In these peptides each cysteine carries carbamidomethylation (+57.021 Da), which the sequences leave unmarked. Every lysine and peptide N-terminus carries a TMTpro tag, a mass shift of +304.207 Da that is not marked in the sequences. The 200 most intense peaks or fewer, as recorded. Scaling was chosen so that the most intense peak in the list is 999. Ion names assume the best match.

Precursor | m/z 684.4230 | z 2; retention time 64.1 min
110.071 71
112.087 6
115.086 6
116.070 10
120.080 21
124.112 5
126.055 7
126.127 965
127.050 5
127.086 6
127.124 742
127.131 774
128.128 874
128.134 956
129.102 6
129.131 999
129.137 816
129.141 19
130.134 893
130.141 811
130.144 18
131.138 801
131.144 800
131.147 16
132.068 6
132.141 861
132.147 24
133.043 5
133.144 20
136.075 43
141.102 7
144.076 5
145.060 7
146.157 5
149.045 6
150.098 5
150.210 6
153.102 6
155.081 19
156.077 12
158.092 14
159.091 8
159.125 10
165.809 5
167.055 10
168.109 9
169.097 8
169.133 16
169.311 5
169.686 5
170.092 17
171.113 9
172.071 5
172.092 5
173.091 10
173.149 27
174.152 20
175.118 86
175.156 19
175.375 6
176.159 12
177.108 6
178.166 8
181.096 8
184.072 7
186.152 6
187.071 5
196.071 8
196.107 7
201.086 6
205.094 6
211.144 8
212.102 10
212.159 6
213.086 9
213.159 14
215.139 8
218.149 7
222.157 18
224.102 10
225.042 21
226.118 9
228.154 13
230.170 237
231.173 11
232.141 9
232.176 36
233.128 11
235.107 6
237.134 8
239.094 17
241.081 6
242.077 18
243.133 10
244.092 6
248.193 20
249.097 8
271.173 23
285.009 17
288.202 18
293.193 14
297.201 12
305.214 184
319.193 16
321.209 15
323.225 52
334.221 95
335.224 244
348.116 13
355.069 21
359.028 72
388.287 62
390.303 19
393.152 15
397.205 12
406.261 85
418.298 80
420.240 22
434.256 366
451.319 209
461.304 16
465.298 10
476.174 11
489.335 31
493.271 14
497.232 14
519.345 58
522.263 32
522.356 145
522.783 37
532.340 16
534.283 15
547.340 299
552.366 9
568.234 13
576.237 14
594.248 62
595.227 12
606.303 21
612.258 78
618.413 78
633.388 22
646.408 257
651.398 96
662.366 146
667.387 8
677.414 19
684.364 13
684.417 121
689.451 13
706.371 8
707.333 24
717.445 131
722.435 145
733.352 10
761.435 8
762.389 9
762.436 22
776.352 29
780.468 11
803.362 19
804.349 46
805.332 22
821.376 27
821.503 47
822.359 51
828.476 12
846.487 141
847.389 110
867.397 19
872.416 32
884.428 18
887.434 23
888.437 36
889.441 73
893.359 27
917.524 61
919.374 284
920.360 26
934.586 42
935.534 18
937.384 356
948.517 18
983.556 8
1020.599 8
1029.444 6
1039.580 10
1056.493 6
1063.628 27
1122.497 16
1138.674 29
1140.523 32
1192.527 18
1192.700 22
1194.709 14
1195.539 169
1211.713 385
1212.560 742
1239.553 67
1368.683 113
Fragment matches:
- 451.319: y(1)
- 522.356: y(2)
- 651.398: y(3)
- 722.435: y(4)
- 821.503: y(5)
- 934.586: y(6)
- 434.256: b(1)
- 547.340: b(2)
- 646.408: b(3)
- 717.445: b(4)
- 846.487: b(5)
- 917.524: b(6)
- 633.388: y(3)-H2O
- 828.476: b(5)-H2O
- 406.261: a(1)
- 519.345: a(2)
- 618.413: a(3)
- 689.451: a(4)
- 684.417: prec++
- 305.214: cleaved tag
- 126.127: tag reporter
- 127.124: tag reporter
- 127.131: tag reporter
- 128.128: tag reporter
- 128.134: tag reporter
- 129.131: tag reporter
- 129.137: tag reporter
- 129.141: tag reporter
- 130.134: tag reporter
- 130.141: tag reporter
- 130.144: tag reporter
- 131.138: tag reporter
- 131.144: tag reporter
- 131.147: tag reporter
- 132.141: tag reporter
- 132.147: tag reporter
- 133.144: tag reporter
Top hit: ELVAEAK
P(correct): 99%
Runners-up: none close
Modified residues: only the fixed ones; Calculated monoisotopic mass: 1366.8317 Da; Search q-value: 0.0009; Organism: Mus musculus; Observed mass: 1366.831 Da

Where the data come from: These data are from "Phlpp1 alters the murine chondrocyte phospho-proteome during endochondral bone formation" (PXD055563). The biological source of the sample is Mus musculus. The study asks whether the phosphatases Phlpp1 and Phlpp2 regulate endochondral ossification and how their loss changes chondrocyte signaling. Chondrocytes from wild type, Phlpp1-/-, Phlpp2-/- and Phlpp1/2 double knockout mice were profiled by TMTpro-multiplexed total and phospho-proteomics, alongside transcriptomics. Sample details: material: chondrocytes; extract: total protein (unenriched); fraction: 12. Digestion: trypsin. Source instrument: Orbitrap Fusion Lumos.